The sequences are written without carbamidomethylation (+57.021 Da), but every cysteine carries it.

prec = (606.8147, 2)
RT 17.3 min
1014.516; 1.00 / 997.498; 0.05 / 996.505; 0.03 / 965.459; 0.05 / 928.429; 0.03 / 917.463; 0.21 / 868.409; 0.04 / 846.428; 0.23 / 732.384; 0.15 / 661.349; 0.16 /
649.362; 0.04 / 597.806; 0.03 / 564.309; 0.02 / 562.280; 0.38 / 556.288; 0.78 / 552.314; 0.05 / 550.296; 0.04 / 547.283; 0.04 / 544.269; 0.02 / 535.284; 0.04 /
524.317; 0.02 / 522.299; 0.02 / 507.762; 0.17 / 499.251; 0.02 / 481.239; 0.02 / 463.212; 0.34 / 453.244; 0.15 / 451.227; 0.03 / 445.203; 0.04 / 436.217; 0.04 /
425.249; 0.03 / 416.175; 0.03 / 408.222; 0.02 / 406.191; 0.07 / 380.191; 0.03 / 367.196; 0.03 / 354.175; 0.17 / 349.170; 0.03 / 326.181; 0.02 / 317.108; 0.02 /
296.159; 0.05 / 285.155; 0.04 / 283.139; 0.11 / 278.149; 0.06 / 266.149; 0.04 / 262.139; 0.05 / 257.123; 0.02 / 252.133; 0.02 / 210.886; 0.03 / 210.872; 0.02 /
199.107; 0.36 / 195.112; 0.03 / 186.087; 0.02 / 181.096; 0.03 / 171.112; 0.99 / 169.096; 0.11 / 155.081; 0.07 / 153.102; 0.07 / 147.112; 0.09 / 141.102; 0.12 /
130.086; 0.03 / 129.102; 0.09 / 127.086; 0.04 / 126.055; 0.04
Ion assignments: 147.112 [y(1) +K]; 262.139 [y(2) +D]; 349.170 [y(3) +S]; 406.191 [y(4) +G]; 463.212 [y(5) +G]; 562.280 [y(6) +V]; 661.349 [y(7) +V]; 732.384 [y(8) +A]; 846.428 [y(9) +N]; 917.463 [y(10) +A]; 1014.516 [y(11) +P]; 507.762 [y(11)++]; 556.288 [y(12)++ +P]; 199.107 [b(2) +TP]; 296.159 [b(3) +P]; 367.196 [b(4) +A]; 481.239 [b(5) +N]; 129.102 [y(1)-H2O]; 130.086 [y(1)-NH3]; 445.203 [y(5)-H2O]; 544.269 [y(6)-H2O]; 996.505 [y(11)-H2O]; 997.498 [y(11)-NH3]; 499.251 [y(11)-NH3++]; 547.283 [y(12)-H2O++]; 181.096 [b(2)-H2O]; 278.149 [b(3)-H2O]; 171.112 [a(2)]; 453.244 [a(5)]; 597.806 [p-H2O++]; 141.102 [PA-CO internal]; 169.096 [PA internal]; 186.087 [AN internal]; 195.112 [PP internal]; 257.123 [ANA internal]; 266.149 [PPA internal]; 283.139 [PAN internal]; 285.155 [NAV internal]; 317.108 [GGSD internal]; 354.175 [PANA internal]; 380.191 [PPAN internal]; 451.227 [PPANA internal]; 550.296 [PPANAV internal]; 552.314 [PANAVV internal]
Top candidate: TPPANAVVGGSDK [almost certain]
Modified residues: none
Theoretical neutral mass: 1211.6146 Da
Precursor error: +0.2 ppm
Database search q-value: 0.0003
Residues whose order the peaks leave open: none

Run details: The sample was sourced from Actinia fragacea. Proteome survey of the sea anemone Actinia fragacea, comparing the venomous nematocyst extract with four tissues (acrorhagi, tentacles, mesenteric filaments, column) and mucus secretion. Nematocysts were isolated from pooled tentacles of specimen batches, and tissues and mucus were dissected from three specimens, to catalogue toxins, antimicrobial peptides and other bioactive proteins. Protease for the digest: trypsin. Data were collected on Q Exactive HF.